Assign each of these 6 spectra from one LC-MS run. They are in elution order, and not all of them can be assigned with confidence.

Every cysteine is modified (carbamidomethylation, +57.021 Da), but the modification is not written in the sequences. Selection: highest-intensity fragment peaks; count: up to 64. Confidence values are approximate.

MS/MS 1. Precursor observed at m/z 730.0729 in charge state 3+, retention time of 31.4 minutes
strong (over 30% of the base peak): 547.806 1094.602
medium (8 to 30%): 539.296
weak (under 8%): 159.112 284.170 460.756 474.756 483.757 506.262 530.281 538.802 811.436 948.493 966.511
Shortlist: unassigned

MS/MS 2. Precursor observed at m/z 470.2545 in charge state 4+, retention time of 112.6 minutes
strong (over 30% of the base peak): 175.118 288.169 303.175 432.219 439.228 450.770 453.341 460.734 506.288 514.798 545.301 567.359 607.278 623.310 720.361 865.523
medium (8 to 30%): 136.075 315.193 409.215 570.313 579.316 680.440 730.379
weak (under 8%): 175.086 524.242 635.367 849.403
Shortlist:
  SSRFELEQGTLGQIRR as its M+1 isotope | good
Backbone bonds with an ion: 6 of 15
Protein: Glyceraldehyde-3-phosphate dehydrogenase (PP_3443, Q88HB7)
Identified fragments: [(175.118, "y1"), (303.175, "a3"), (315.193, "y5++"), (450.770, "y8++"), (506.288, "y9-NH3++"), (514.798, "y9++"), (570.313, "y10-H2O++"), (579.316, "y10++"), (607.278, "b5"), (720.361, "b6"), (849.403, "b7")]

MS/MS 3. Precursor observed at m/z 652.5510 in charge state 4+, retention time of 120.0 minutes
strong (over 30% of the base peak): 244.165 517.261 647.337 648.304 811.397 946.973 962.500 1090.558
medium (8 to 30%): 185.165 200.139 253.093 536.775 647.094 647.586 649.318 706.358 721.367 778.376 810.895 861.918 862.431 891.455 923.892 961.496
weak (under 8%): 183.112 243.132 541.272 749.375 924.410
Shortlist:
  DHFNTTSYQTTHLN[+0.9840]GGAIMGTDPK | speculative
  DHFN[+0.9840]TTSYQTTHLNGGAIMGTDPK | speculative
  DHFNTTSYQTTHLNGGAIMGTDPK as its M+1 isotope | speculative
Identified fragments for the first candidate: [(244.165, "y2"), (253.093, "b2"), (517.261, "y5"), (648.304, "y6")]

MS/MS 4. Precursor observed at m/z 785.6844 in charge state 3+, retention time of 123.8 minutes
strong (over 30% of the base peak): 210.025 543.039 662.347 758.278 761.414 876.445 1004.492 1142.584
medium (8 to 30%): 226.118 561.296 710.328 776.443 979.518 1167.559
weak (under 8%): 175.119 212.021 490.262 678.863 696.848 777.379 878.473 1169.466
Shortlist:
  GEPGNM[+15.9949]QDDPQYQDVTADVTR as its M+3 isotope | good
Backbone bonds with an ion: 9 of 20
Protein: Dihydropteroate synthase (folP, Q88DV2)
Identified fragments: [(175.119, "y1"), (226.118, "int(PQ)"), (490.262, "y4"), (561.296, "y5"), (662.347, "y6"), (696.848, "y12++"), (761.414, "y7"), (876.445, "y8"), (1004.492, "y9"), (1167.559, "y10")]

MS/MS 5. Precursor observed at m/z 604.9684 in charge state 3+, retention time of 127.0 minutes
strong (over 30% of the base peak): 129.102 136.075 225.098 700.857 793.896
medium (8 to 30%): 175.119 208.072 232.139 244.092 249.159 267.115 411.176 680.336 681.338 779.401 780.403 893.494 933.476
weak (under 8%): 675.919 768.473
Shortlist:
  SHWPDRESALASLEGR as its M+2 isotope | good
Backbone bonds with an ion: 4 of 15
Protein: AB hydrolase-1 domain-containing protein (PP_3404, Q88HF5)
Identified fragments: [(175.119, "y1"), (225.098, "b2"), (232.139, "y2"), (411.176, "b3"), (700.857, "y13++"), (793.896, "y14++")]

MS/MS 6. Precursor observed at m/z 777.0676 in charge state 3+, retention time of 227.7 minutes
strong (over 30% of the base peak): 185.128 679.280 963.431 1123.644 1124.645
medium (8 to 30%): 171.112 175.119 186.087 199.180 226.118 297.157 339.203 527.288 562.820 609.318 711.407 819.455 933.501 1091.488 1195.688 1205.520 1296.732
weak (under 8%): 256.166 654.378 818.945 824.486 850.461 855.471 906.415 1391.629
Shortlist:
  AVEGAVLAILWNQGQVCESGAR as its M+1 isotope | firm
Backbone bonds with an ion: 11 of 21
Protein: Aldehyde dehydrogenase (aldA, Q88K06)
Identified fragments: [(171.112, "b2"), (175.119, "y1"), (185.128, "int(LA)"), (186.087, "int(QG)"), (527.288, "b6"), (679.280, "y6"), (711.407, "b8"), (824.486, "b9"), (906.415, "y8"), (963.431, "y9"), (1091.488, "y10"), (1123.644, "b11"), (1124.645, "b11 iso1"), (1205.520, "y11"), (1391.629, "y12")]

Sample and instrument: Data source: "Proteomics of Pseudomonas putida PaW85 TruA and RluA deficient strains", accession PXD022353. The sample originates from Pseudomonas putida KT2440. Recorded for this sample: strain: PaW85 (KT2440 isogenic); material: whole cells; genotype: rluA deletion; medium: M9 glucose + casamino acids; time: mid-log phase. The peptides come from proteins digested with trypsin. Instrument for these spectra: LTQ Orbitrap XL.